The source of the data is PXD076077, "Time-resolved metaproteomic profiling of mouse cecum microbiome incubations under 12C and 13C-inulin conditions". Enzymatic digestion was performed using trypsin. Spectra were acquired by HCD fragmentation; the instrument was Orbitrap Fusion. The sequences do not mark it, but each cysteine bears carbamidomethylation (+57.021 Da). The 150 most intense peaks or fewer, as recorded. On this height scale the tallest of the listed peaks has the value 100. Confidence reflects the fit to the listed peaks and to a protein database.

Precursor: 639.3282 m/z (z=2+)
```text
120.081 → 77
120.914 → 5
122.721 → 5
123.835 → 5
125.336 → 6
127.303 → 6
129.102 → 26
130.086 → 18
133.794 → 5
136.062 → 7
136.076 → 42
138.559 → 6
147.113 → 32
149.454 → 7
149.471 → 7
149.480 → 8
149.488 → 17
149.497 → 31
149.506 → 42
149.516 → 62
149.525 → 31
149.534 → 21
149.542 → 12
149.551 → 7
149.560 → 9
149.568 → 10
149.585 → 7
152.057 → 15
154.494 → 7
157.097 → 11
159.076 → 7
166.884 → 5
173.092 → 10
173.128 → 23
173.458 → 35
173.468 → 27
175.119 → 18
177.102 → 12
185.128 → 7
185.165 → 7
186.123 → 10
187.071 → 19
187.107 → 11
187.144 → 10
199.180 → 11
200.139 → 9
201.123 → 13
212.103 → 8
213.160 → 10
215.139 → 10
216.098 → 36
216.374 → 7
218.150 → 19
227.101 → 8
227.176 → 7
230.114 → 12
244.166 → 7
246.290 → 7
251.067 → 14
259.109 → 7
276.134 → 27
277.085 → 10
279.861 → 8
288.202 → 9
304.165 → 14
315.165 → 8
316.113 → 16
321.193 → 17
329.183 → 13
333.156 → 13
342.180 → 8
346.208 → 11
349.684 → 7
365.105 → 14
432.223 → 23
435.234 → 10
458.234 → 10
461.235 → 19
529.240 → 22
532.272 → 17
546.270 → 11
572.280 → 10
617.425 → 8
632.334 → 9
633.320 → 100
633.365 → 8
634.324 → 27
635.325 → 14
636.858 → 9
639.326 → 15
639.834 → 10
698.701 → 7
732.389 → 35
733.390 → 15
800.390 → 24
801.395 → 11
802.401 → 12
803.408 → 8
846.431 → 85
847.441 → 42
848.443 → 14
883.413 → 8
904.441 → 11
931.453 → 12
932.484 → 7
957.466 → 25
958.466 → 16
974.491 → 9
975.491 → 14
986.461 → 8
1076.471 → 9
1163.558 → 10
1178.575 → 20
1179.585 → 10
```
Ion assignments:
y(1) +K 147.113
y(2) +A 218.150
y(3) +Q 346.208
y(4) +D 461.235
y(5) +A 532.272
y(6) +T 633.320
y(7) +V 732.389
y(8) +N 846.431
y(9) +Q 974.491
y(11) +GF 1178.575
b(2) +VG 157.097
b(3) +F 304.165
b(4) +Q 432.223
b(5) +N 546.270
y(1)-NH3 130.086
y(2)-H2O 200.139
y(2)-NH3 201.123
y(3)-NH3 329.183
y(9)-NH3 957.466
b(5)-NH3 529.240
b(8)-NH3 800.390
a(2) 129.102
precursor^2 639.326
int. NVT 315.165
int. GFQ 333.156
int. QNV 342.180
imm F 120.081
y(6) iso1 634.324
y(6) iso2 635.325
y(7) iso1 733.390
b(8)-NH3 iso1 801.395
y(8) iso1 847.441
y(8) iso2 848.443
y(9)-NH3 iso1 958.466
y(11) iso1 1179.585
Candidates: {"VGFQNVTADQAK": "99%"}
Modified residues: none; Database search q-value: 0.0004